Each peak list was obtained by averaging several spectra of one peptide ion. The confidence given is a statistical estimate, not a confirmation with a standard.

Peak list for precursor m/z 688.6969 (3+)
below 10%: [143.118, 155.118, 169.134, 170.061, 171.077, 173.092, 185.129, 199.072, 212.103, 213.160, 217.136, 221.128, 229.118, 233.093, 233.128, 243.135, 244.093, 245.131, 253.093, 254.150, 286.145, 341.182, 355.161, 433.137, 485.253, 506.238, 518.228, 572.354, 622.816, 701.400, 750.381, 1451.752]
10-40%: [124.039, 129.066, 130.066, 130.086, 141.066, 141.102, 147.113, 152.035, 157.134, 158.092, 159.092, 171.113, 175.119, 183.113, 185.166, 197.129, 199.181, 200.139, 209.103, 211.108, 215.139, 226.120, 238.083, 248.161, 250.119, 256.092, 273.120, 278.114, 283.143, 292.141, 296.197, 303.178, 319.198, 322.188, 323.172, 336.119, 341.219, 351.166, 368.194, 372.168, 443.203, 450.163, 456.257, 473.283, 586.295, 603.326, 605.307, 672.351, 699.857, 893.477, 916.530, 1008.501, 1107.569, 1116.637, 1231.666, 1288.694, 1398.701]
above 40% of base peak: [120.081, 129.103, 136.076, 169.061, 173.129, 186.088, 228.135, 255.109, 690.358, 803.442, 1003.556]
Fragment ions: 147.113 (y1), 248.161 (y2), 319.198 (y3), 456.257 (y4), 603.326 (y5), 690.358 (y6), 803.442 (y7), 916.530 (y8), 1003.556 (y9), 1116.637 (y10), 1231.666 (y11), 1288.694 (y12), 1451.752 (y13), 186.088 (b2), 273.120 (b3), 129.103 (y1-H2O), 130.086 (y1-NH3), 586.295 (y5-NH3), 672.351 (y6-H2O), 169.061 (b2-NH3), 255.109 (b3-H2O), 256.092 (b3-NH3), 368.194 (b4-H2O), 158.092 (a2), 173.092 (int AT), 200.139 (int LN-CO), 209.103 (int HA), 228.135 (int LN), 229.118 (int DL), 250.119 (int NY-CO), 278.114 (int NY), 286.145 (int GDL), 336.119 (int YGD), 341.219 (int LLN), 372.168 (int SFH), 443.203 (int SFHA), 450.163 (int NYGD), 485.253 (int LSFH), 120.081 (immonium F), 136.076 (immonium Y)
Peptide matches:
1. GQSLLNYGDLSILSFHATK - high
Theoretical neutral mass: 2063.0688 Da | Matched intensity: 57% | Cleavages seen: 15 of 18 | Order taken from the database: G1-Q2, L4-N6

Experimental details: The biological source of the sample is Escherichia coli. MS2 fragmentation method: HCD.